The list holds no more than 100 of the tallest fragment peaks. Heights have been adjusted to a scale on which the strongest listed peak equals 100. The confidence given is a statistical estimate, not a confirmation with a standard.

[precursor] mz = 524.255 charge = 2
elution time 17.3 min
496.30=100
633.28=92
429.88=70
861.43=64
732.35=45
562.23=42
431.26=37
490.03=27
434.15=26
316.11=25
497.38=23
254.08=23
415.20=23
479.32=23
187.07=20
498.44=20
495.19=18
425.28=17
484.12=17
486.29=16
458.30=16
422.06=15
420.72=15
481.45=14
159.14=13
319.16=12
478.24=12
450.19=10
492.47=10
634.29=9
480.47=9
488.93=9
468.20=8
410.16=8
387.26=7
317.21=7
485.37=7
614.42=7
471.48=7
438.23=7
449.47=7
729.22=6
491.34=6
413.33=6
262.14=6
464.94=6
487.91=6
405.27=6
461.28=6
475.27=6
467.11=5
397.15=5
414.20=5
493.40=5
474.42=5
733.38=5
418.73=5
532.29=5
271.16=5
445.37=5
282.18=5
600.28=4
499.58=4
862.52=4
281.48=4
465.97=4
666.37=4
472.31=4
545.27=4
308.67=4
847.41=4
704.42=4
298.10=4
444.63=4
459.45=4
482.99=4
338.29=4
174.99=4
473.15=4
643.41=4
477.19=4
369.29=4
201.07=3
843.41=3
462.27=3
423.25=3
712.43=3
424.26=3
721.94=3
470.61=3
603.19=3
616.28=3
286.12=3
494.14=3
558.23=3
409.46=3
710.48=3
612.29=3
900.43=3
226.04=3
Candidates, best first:
1) SVEVAQDGSR	99%
Modifications: none | Chemical formula: C41H70N14O18 | Monoisotopic mass: 1046.4993 Da | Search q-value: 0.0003
Peak identities:
262.14,y2
319.16,y3
434.15,y4
562.23,y5
633.28,y6
732.35,y7
861.43,y8
431.26,y8++
187.07,b2
316.11,b3
415.20,b4
486.29,b5
545.27,y5-NH3
616.28,y6-NH3
843.41,y8-H2O
298.10,b3-H2O
397.15,b4-H2O
468.20,b5-H2O
159.14,a2
387.26,a4
458.30,a5
634.29,y6 M+1
733.38,y7 M+1
862.52,y8 M+1

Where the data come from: The study's record names Mus musculus and Rattus norvegicus. Sample conditions: material: brain membrane fraction; treatment: affinity purification with anti-CAC1A; method: Orbitrap Elite, CID top10. The digestion used trypsin. MS2 fragmentation method: CID. Fragment masses are of low resolution, good to about 0.5 m/z.